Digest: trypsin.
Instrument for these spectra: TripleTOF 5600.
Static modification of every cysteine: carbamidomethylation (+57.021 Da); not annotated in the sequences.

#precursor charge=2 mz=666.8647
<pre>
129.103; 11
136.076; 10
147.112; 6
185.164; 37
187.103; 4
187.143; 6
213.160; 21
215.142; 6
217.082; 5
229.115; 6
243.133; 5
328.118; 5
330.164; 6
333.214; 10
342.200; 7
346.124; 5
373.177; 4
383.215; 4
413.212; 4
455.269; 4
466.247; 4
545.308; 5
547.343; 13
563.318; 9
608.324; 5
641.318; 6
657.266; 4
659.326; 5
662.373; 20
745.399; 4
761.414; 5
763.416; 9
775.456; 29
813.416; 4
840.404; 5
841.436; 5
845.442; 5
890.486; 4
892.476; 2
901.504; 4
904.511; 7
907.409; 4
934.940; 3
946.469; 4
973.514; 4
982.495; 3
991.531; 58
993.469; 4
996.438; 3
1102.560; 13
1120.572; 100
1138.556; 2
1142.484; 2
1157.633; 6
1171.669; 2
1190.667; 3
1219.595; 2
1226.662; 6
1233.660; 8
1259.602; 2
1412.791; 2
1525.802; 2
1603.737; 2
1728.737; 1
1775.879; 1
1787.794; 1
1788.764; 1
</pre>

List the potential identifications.
* VLESELDTLSVK 99%

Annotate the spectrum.
147.11 = y1+, 333.21 = y3+, 547.34 = y5+, 662.37 = y6+, 775.46 = y7+, 904.51 = y8+, 991.53 = y9+, 1120.57 = y10+, 1233.66 = y11+, 213.16 = b2+, 342.20 = b3+, 129.10 = y1-H2O+, 973.51 = y9-H2O+, 1102.56 = y10-H2O+, 608.32 = y11-H2O++, 185.16 = a2+, 217.08 = ES internal, 243.13 = LE internal, 330.16 = LES internal, 346.12 = ESE internal